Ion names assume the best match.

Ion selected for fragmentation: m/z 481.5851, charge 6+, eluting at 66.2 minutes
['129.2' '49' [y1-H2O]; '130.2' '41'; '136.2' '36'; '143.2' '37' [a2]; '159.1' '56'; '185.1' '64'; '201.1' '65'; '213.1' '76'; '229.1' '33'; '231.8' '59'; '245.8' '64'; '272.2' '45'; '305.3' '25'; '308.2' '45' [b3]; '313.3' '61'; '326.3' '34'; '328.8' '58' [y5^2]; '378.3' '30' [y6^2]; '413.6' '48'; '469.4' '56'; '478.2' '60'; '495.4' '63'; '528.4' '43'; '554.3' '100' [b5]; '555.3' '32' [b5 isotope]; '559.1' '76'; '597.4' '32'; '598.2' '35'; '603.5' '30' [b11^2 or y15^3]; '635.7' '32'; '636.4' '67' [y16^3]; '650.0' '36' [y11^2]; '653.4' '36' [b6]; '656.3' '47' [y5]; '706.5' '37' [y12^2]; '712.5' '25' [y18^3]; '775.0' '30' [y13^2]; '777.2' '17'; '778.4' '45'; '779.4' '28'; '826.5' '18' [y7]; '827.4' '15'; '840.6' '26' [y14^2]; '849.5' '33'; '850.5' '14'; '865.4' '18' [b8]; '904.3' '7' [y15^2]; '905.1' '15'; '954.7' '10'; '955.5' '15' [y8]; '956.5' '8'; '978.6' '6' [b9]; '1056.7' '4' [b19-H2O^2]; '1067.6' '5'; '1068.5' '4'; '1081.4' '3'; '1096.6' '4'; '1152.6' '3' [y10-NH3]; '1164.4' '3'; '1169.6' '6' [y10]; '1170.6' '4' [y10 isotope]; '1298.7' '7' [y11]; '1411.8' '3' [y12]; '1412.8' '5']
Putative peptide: GLHVM[Oxidation]VPDIVQMHIETLEAVHRESK, almost certain, 99%
Modifications: oxidation on M5
Theoretical neutral mass: 2883.4735 Da
Precursor error: -2.3 ppm
Intensity explained: 37%
Backbone bonds with an ion: 16 of 24
Protein: Myotubularin-related protein 5 (Sbf1, Q6ZPE2)
Taxon: Mus musculus
Observed mass: 2883.467 Da

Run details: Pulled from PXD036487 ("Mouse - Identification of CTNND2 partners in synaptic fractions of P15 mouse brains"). Origin (species): Mus musculus. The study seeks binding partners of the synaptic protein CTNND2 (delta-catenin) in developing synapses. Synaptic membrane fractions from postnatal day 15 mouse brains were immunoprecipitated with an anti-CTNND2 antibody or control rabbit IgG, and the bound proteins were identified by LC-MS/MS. Experimental condition: strain: Swiss; material: brain synaptic membrane fraction; time: postnatal day 15. The protease here was trypsin. For these measurements the instrument was Orbitrap Fusion and fragmentation was done by HCD. Low-resolution MS/MS; allow 0.5 m/z on fragment masses.